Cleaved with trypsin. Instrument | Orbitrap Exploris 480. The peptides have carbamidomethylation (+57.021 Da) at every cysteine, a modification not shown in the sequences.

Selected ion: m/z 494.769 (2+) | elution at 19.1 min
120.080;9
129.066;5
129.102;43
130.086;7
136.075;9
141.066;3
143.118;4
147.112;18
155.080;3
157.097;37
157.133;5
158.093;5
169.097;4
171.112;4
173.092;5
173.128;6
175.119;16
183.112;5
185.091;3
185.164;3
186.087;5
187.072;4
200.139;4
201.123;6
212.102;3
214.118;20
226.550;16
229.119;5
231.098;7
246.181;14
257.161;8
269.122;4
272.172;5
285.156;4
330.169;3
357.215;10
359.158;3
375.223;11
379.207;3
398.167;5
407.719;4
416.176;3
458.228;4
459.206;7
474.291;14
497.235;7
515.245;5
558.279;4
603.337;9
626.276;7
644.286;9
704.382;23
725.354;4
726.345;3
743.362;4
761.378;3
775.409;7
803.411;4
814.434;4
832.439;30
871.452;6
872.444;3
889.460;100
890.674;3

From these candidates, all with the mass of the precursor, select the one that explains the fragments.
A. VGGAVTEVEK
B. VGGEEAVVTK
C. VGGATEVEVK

C, that is, VGGATEVEVK. Matched b and y ions stand at 9 for A, 6 for B and 14 for C.

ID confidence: 0.99
Assigned peaks: {"y1": 147.112, "y2": 246.181, "y3": 375.223, "y4": 474.291, "y5": 603.337, "y6": 704.382, "y7": 775.409, "y8": 832.439, "y9": 889.460, "b2": 157.097, "b3": 214.118, "b4": 285.156, "b6": 515.245, "b8": 743.362, "y1-17": 130.086, "y3-18": 357.215, "y7-18^2": 379.207, "y8-18": 814.434, "y8-18^2": 407.719, "y9-18": 871.452, "y9-17": 872.444, "b6-18": 497.235, "b8-18": 725.354, "a2": 129.102, "a4": 257.161, "int(GA)": 129.066, "int(AT-18)": 155.080, "int(AT)": 173.092, "int(GGA)": 186.087, "int(EV-28)": 201.123, "int(EV)": 229.119, "int(TE)": 231.098, "int(GATE)": 359.158, "int(TEVE)": 459.206}